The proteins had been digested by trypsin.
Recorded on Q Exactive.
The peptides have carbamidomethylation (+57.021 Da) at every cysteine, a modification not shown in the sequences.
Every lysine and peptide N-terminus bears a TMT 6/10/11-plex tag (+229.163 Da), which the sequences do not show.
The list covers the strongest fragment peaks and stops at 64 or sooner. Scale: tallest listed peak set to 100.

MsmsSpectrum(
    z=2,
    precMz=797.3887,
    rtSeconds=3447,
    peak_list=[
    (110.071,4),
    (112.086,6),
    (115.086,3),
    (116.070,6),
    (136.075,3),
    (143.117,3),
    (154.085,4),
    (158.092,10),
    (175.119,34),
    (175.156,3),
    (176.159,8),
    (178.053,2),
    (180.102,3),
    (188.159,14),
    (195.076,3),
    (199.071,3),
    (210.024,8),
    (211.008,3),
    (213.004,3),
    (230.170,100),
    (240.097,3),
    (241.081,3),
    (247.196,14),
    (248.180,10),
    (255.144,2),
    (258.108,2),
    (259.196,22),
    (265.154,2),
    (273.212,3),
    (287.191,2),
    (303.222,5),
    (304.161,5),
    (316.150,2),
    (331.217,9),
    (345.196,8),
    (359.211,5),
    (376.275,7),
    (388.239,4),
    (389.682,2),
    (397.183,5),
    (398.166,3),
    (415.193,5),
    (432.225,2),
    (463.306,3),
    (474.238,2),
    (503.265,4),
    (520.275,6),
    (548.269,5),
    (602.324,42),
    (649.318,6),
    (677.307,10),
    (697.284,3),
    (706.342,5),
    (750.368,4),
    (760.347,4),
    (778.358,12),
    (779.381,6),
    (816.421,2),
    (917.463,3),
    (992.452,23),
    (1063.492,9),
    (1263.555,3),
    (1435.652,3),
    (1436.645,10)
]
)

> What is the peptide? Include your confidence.
1) TGCETVDAVQER, firm, 99%

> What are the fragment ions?
112.086 -> imm R-NH3 | 158.092 -> y1-NH3 | 175.119 -> y1 | 230.170 -> whole tag | 303.222 -> a1 | 304.161 -> y2 | 316.150 -> int TVD | 331.217 -> b1 | 388.239 -> b2 | 415.193 -> y3-NH3 | 520.275 -> a3 | 548.269 -> b3 | 602.324 -> y5 | 649.318 -> a4 | 677.307 -> b4 | 750.368 -> a5 | 760.347 -> b5-H2O | 778.358 -> b5 | 816.421 -> y7 | 917.463 -> y8 | 992.452 -> b7 | 1063.492 -> b8 | 1263.555 -> y11

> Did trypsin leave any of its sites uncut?
No site was missed.

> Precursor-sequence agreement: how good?
The computed m/z is 797.3906; the error is therefore -2.4 ppm.

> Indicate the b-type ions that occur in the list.
b1, b2, b3, b4, b5, b7 and b8.

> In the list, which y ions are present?
y1, y2, y5, y7, y8 and y11.